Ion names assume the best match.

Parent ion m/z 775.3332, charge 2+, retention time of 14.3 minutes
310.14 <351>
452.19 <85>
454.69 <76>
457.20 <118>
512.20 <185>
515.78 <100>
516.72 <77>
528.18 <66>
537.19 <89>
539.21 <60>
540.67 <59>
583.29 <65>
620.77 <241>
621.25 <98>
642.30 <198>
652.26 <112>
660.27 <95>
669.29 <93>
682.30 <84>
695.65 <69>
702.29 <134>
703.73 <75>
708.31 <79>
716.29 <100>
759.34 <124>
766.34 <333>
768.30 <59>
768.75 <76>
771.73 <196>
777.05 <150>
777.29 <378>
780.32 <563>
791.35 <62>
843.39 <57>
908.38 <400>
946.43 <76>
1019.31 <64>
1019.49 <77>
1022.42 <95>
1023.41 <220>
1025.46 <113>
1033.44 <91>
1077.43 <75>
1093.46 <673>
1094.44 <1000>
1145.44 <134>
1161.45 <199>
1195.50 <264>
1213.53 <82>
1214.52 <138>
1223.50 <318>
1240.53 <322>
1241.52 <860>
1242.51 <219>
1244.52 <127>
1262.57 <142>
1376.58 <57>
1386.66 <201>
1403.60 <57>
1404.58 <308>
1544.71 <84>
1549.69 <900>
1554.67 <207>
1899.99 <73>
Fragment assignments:
- 310.14: y2
- 452.19: b4
- 454.69: b8++
- 457.20: y3
- 620.77: b11++
- 652.26: b6
- 702.29: b12++
- 766.34: precursor-H2O++
- 780.32: b7
- 908.38: b8
- 1022.42: b9
- 1093.46: b10
- 1195.50: y10-H2O
- 1213.53: y10
- 1223.50: b11-NH3
- 1240.53: b11
- 1403.60: b12
Top candidate: AQHDEAQQNAFYQ [99%]
Mods: none
Chemical formula: C66H92N20O24
Calculated monoisotopic mass: 1548.6593 Da
Error: -4.8 ppm
Cleavages seen: 9 of 12
Taxon: Staphylococcus aureus
Observed mass: 1548.652 Da
Stretches of unproven order: A1-H3, E5-A6

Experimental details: The sample is from Homo sapiens. Pleural effusion cells lysed; HLA class I complexes immunoprecipitated with W6/32 on Protein A resin, eluted with 10% acetic acid, filtered through a 5 kDa cutoff; Evosep One Whisper 20 SPD, timsTOF Pro 2 DDA with iRT peptides. Experimental condition: material: pleural effusion cells; clinical group: epithelioid malignant pleural mesothelioma; extract: HLA class I peptides (W6/32 immunoprecipitation). The peptides went into the measurement without being digested by a protease. Acquisition was done on Bruker Daltonics timsTOF series.